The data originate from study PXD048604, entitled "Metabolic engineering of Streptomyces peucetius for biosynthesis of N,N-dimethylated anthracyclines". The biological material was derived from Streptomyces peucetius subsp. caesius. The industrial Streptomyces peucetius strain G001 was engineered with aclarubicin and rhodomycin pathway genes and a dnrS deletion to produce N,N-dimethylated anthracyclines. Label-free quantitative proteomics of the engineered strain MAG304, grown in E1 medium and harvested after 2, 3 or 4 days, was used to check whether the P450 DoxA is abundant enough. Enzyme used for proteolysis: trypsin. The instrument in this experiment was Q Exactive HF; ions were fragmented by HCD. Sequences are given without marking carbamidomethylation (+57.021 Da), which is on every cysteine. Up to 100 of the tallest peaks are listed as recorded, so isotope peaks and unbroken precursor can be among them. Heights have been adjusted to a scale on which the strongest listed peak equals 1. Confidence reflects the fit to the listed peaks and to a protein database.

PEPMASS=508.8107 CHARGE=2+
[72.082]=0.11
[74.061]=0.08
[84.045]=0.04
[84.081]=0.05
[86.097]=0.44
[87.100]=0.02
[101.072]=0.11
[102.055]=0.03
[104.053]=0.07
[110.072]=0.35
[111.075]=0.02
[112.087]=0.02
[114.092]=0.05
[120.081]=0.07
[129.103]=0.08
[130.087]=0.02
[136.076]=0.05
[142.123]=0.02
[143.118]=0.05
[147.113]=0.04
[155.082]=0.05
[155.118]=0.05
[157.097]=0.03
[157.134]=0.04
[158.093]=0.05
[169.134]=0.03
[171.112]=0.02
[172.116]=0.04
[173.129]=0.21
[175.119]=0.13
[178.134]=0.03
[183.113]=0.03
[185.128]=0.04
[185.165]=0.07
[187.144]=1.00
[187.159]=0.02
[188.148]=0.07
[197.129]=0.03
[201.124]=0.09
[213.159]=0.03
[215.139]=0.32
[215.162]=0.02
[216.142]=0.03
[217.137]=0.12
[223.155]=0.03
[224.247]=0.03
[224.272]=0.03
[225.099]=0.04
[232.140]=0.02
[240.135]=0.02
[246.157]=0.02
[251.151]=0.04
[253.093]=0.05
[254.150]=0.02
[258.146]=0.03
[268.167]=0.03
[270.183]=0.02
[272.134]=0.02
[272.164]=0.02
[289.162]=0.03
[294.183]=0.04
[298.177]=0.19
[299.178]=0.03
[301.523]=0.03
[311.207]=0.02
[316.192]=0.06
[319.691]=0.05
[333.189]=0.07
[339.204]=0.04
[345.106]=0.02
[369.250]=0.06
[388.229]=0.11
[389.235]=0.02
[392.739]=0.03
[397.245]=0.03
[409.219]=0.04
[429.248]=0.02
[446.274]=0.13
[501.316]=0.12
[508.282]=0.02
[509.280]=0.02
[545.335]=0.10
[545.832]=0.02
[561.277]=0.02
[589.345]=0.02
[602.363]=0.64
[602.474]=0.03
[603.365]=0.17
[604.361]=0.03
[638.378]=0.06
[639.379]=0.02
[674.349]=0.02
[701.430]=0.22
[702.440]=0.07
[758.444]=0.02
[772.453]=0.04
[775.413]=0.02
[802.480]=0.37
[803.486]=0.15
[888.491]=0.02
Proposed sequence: TLTVGVISAR
Posterior probability: 99%
Competing matches: -
Modified residues: none
Calculated monoisotopic mass: 1015.6026 Da
Error: +4.2 ppm
Matched intensity: 65%
Cleavages seen: 7 of 9
Protein: Geranylgeranyl reductase family protein (OGH68_04190, A0ABY6I3Z7)
Protein's organism: Streptomyces peucetius
Order not shown by the fragments: T1-L2, G5-V6
Labelled peaks: 175.119 = y1 +R | 246.157 = y2 +A | 333.189 = y3 +S | 446.274 = y4 +I | 602.363 = y6 +GV | 701.430 = y7 +V | 802.480 = y8 +T | 215.139 = b2 +TL | 158.093 = y1-NH3 | 429.248 = y4-NH3 | 392.739 = y8-H2O++ | 197.129 = b2-H2O | 298.177 = b3-H2O | 397.245 = b4-H2O | 74.061 = a1 | 187.144 = a2 | 129.103 = int VG-CO | 157.097 = int VG | 173.129 = int TV-CO | 183.113 = int TV-H2O | 185.165 = int VI-CO | 201.124 = int TV | 213.159 = int VI | 240.135 = int TVG-H2O | 258.146 = int TVG | 270.183 = int GVI | 369.250 = int VGVI | 72.082 = imm V | 86.097 = imm L/I | 112.087 = imm R-NH3 | 87.100 = imm L/I 13C | 188.148 = a2 13C | 216.142 = b2 13C | 299.178 = b3-H2O 13C | 603.365 = y6 13C | 702.440 = y7 13C | 803.486 = y8 13C